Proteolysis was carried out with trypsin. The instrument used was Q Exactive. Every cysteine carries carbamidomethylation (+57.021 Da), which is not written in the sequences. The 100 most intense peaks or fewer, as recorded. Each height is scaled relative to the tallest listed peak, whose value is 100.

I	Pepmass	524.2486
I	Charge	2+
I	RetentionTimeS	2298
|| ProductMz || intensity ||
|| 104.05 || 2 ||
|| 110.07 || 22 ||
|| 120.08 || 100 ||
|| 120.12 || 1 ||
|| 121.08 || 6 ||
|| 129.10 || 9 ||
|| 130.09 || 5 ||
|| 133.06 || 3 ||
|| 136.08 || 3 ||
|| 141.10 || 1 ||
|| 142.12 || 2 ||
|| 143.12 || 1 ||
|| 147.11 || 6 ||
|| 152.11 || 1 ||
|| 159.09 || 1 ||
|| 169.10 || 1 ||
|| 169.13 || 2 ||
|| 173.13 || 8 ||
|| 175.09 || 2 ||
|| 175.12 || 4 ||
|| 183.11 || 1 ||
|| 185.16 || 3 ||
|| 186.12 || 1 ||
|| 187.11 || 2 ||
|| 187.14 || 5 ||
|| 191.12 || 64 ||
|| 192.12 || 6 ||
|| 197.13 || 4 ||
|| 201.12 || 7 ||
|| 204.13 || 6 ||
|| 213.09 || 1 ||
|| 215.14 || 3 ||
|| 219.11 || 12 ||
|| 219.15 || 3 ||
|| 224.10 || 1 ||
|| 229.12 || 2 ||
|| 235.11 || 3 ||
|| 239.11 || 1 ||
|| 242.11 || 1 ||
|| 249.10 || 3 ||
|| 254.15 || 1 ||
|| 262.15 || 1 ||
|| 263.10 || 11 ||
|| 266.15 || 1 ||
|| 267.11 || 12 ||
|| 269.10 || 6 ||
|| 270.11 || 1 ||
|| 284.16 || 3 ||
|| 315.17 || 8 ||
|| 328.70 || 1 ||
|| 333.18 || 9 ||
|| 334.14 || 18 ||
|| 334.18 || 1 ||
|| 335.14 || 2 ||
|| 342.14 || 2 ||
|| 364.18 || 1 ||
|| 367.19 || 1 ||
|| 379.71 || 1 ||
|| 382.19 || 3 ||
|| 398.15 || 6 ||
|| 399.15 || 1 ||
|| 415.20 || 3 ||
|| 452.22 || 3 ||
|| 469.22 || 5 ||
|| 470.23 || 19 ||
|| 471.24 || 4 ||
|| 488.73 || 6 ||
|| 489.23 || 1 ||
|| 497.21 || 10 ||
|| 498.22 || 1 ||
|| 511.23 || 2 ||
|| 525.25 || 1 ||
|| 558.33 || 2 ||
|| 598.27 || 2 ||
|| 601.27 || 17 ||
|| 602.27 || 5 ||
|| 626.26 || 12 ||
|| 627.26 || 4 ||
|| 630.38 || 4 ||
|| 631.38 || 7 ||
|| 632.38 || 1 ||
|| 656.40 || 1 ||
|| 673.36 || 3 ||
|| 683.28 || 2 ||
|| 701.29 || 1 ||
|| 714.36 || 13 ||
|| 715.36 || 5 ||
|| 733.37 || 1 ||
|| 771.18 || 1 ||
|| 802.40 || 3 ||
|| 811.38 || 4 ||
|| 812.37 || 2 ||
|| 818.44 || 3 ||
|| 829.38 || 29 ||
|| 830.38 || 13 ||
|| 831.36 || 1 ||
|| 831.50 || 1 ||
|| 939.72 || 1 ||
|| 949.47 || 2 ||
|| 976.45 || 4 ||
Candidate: AFDLMHEGK
Assignment confidence: 0.99
Formula: C46H70N12O14S; Theoretical neutral mass: 1046.4855 Da; Error: -2.7 ppm; Bonds covered: 8 of 8; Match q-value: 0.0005; Neutral mass: 1046.483 Da
Peaks accounted for:
- imm(M), 104.05
- imm(H), 110.07
- imm(F), 120.08
- imm(F) isotope, 121.08
- y1-H2O, 129.10
- y1-NH3, 130.09
- y1, 147.11
- y2-H2O, 186.12
- y2-NH3, 187.11
- a2, 191.12
- a2 isotope, 192.12
- int DL-CO, 201.12
- y2, 204.13
- b2, 219.11
- int DL, 229.12
- int FD-CO, 235.11
- int HE-CO, 239.11
- int HE-H2O, 249.10
- int FD, 263.10
- int HE, 267.11
- int MH, 269.10
- int MH isotope, 270.11
- y3-H2O, 315.17
- y3, 333.18
- b3, 334.14
- y3 isotope, 334.18
- b3 isotope, 335.14
- int LMH, 382.19
- int MHE, 398.15
- int MHE isotope, 399.15
- y7++, 415.20
- y4-H2O, 452.22
- y4, 470.23
- y4 isotope, 471.24
- y8++, 488.73
- y8++ isotope, 489.23
- int DLMH, 497.21
- int DLMH isotope, 498.22
- int LMHE, 511.23
- y5, 601.27
- y5 isotope, 602.27
- y6, 714.36
- y6 isotope, 715.36
- y7-H2O, 811.38
- y7, 829.38
- y7 isotope, 830.38
- y8, 976.45